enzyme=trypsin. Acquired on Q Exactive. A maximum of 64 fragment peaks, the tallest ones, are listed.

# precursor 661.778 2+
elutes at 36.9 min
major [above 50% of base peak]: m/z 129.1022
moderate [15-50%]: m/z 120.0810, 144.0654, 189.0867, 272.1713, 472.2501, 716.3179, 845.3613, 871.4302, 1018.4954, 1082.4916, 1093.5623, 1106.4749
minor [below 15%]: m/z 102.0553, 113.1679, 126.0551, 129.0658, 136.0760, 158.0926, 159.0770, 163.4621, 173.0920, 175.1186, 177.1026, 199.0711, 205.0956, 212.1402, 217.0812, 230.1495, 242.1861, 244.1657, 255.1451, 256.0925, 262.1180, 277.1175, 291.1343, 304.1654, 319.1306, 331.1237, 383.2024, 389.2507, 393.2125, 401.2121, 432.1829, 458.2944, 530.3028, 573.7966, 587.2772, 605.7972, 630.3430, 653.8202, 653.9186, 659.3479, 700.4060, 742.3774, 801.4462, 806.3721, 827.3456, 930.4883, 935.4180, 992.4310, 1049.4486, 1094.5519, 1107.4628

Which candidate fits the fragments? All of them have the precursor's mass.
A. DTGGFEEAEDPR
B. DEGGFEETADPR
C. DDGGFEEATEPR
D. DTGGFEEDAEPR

Option: D; peptide: DTGGFEEDAEPR.

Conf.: 0.99
Annotated peaks: 175.1186 y1+, 272.1713 y2+, 401.2121 y3+, 472.2501 y4+, 587.2772 y5+, 716.3179 y6+, 845.3613 y7+, 992.4310 y8+, 1049.4486 y9+, 1106.4749 y10+, 217.0812 b2+, 331.1237 b4+, 158.0926 y1-NH3+, 255.1451 y2-NH3+, 383.2024 y3-H2O+, 827.3456 y7-H2O+, 199.0711 b2-H2O+, 256.0925 b3-H2O+, 189.0867 a2+, 159.0770 int TG, 177.1026 int GF-CO, 205.0956 int GF, 262.1180 int GGF, 277.1175 int FE, 102.0553 E immonium, 120.0810 F immonium
Looks chimeric with: IKFEM(ox)EQNLR, charge 2, m/z 662.34; its peaks: 242.1861 b2+, 389.2507 b3+, 530.3028 y4+, 659.3479 y5+, 935.4180 y7+, 1082.4916 y8+